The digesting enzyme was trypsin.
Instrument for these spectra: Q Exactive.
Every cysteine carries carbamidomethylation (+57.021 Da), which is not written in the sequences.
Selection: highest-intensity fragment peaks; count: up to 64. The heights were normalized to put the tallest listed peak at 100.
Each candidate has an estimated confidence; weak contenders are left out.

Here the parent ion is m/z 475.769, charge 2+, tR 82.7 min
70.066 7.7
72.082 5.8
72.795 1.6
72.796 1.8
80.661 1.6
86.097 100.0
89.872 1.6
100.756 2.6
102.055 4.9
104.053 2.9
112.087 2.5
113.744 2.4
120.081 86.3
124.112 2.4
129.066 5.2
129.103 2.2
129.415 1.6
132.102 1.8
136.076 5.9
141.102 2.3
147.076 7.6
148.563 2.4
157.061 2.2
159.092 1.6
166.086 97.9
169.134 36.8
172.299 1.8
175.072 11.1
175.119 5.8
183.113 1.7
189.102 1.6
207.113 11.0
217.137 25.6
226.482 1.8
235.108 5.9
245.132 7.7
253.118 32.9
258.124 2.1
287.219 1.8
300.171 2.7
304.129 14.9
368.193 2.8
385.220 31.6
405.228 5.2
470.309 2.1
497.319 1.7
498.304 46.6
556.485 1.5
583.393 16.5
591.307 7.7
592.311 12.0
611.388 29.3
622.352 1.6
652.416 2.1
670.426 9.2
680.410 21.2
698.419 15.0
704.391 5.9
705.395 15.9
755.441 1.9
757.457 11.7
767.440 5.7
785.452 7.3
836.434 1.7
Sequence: RLDILSSF, 98%
Modified residues: none
Chemical formula: C43H71N11O13
Calculated monoisotopic mass: 949.5233 Da
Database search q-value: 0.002
Peptide ends: one end was not made by the enzyme
Assignments:
| m/z | ion |
|---|---|
| 166.086 | y(1)+ |
| 253.118 | y(2)+ |
| 385.220 | b(3)+ |
| 498.304 | b(4)+ |
| 611.388 | b(5)+ |
| 698.419 | b(6)+ |
| 785.452 | b(7)+ |
| 235.108 | y(2)-H2O+ |
| 368.193 | b(3)-NH3+ |
| 680.410 | b(6)-H2O+ |
| 767.440 | b(7)-H2O+ |
| 470.309 | a(4)+ |
| 583.393 | a(5)+ |
| 670.426 | a(6)+ |
| 757.457 | a(7)+ |
| 147.076 | int(SS-CO) |
| 157.061 | int(SS-H2O) |
| 175.072 | int(SS) |
| 86.097 | imm. L/I |
| 112.087 | imm. R-NH3 |
| 120.081 | imm. F |